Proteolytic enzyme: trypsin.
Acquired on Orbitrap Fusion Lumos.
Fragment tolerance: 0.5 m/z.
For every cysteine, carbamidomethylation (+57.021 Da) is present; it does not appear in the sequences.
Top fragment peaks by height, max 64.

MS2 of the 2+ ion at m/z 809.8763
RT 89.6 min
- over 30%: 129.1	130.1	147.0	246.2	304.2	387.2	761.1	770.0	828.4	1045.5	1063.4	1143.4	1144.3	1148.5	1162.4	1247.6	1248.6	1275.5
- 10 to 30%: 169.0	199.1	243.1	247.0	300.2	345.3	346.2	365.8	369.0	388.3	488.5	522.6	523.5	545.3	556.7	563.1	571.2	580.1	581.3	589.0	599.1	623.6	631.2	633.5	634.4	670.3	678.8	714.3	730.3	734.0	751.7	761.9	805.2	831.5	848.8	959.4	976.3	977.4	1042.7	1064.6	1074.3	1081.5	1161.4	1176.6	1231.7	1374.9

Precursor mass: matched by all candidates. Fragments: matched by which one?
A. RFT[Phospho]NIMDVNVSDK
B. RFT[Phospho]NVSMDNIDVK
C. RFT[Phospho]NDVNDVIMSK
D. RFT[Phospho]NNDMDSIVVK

D; RFT[Phospho]NNDMDSIVVK. Matched b and y ions stand at 4 for A, 4 for B, 7 for C and 11 for D.

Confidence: 0.99
Matched peaks: y1 = 147.0, y2 = 246.2, y3 = 345.3, y5 = 545.3, b2 = 304.2, b4 = 599.1, b6 = 828.4, b7 = 959.4, b8 = 1074.3, b9 = 1161.4, b3-H3PO4 = 387.2, b6-H3PO4 = 730.3, b6-H3PO4++ = 365.8, b9-H3PO4 = 1063.4, b9-H2O = 1143.4, b10-H3PO4 = 1176.6, b10-H3PO4++ = 589.0, b11-H3PO4 = 1275.5, a1 = 129.1, a4 = 571.2, precursor-H3PO4++ = 761.1, b9-H2O isotope = 1144.3